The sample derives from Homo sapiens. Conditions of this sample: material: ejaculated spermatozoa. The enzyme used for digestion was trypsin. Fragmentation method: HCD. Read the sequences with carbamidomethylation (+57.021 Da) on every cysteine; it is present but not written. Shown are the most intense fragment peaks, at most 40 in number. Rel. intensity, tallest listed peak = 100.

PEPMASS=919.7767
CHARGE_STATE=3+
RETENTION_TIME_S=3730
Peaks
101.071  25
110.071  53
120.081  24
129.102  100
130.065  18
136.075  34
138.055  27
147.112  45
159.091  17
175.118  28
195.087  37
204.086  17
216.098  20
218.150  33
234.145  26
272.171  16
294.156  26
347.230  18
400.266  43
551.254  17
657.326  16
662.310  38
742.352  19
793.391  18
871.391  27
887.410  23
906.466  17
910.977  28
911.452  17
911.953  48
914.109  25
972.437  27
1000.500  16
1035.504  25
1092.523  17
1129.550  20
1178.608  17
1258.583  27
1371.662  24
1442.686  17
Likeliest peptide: QLRDNDETKSQALEELTEFYEAK
Certainty: near certain
Close rivals: none close
Formula: C118H185N31O45; Calculated monoisotopic mass: 2756.3141 Da; From protein: Cilia- and flagella-associated protein 57 (CFAP57, Q96MR6); Residues: 812-834; Taxon: Homo sapiens; Residues whose order the peaks leave open: Q1-D6, K9-Q11, T17-E18, F19-E21
Fragment ions:
mz,ion
147.11,y1
218.15,y2
657.33,y5
887.41,y7
1000.50,y8
1129.55,y9
1258.58,y10
1371.66,y11
1442.69,y12
742.35,b6
871.39,b7
972.44,b8
129.10,y1-H2O
101.07,a1
914.11,precursor-NH3+++
120.08,imm. F
136.08,imm. Y